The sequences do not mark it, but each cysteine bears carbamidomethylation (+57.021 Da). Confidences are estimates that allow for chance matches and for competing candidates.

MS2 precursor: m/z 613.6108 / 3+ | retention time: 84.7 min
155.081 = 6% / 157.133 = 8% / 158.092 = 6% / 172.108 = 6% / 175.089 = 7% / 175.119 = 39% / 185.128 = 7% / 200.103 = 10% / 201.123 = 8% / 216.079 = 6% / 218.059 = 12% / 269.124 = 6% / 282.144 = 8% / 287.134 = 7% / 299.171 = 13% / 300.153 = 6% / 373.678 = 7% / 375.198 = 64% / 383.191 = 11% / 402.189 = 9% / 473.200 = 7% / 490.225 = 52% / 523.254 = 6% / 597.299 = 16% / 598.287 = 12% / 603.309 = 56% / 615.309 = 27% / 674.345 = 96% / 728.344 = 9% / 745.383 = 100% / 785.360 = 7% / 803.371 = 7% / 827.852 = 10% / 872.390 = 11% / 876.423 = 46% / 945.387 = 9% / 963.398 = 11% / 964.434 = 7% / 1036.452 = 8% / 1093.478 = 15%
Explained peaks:
  175.119 y1
  375.198 y3
  490.225 y4
  603.309 y5
  674.345 y6
  745.383 y7
  876.423 y8
  1036.452 y9
  1093.478 y10
  200.103 b2
  299.171 b3
  615.309 b7
  803.371 b9
  963.398 b10
  158.092 y1-NH3
  287.134 y2-NH3
  473.200 y4-NH3
  282.144 b3-NH3
  383.191 b4-NH3
  597.299 b7-H2O
  598.287 b7-NH3
  728.344 b8-H2O
  785.360 b9-H2O
  945.387 b10-H2O
  172.108 a2
  157.133 int. AL-CO
  185.128 int. AL
  201.123 int. VT
  218.059 int. GC
  300.153 int. ALD
Top candidate: QAVTSAGMGCMAALDAER
Confidence: 99%
PTMs: only the fixed ones
Molecular formula: C72H123N23O27S3
Monoisotopic mass: 1837.8121 Da
Share of listed intensity explained: 90%
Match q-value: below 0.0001
Source protein: Thioredoxin reductase (trxB, Q5LUZ9)
Residues: 290-307
Observed mass: 1837.811 Da
Order not fixed by the main ion series: Q1-A2, T4-G7, A16-E17

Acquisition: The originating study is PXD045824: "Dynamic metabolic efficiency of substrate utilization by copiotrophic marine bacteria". Species in the dataset: Alteromonas macleodii and Ruegeria pomeroyi DSS-3. Conditions of this sample: strain: DSS-3; material: cells; medium: acetate. Proteolysis: trypsin. Tandem mass spectra were obtained on Orbitrap Fusion.